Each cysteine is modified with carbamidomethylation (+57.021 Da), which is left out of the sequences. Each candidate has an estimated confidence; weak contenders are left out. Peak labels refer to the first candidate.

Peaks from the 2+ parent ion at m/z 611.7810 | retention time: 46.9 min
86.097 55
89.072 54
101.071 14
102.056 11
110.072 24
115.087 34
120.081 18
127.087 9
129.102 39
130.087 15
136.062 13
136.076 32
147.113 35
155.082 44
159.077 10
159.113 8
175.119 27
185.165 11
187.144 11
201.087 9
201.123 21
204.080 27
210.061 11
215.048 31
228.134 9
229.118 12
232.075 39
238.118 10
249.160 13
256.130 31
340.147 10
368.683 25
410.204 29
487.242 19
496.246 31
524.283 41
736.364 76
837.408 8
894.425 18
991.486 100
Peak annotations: 127.087 is int PG-CO, 136.076 is imm Y, 155.082 is int PG, 159.077 is int GT, 175.119 is y1, 204.080 is a2, 232.075 is b2, 238.118 is int PGT-H2O, 256.130 is int PGT, 368.683 is y6^2, 410.204 is y7-H2O^2, 487.242 is y9-H2O^2, 496.246 is y9^2, 524.283 is y4, 736.364 is y6, 837.408 is y7, 894.425 is y8, 991.486 is y9
Proposed peptide: ACPGTPDSYVR, 99%
Elemental formula: C51H79N15O18S | Calculated mass: 1221.5448 Da | Cleavages seen: 6 of 10 | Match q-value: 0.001 | Protein: Uncharacterized protein F54D1.6 (F54D1.6, Q20762) | Organism: Caenorhabditis elegans | Precursor neutral mass: 1221.547 Da

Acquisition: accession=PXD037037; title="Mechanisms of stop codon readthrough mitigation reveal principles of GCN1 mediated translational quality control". Species listed for the study: Caenorhabditis elegans and Homo sapiens. Proteolytic enzyme: trypsin. Data were collected with HCD fragmentation on Q Exactive HF.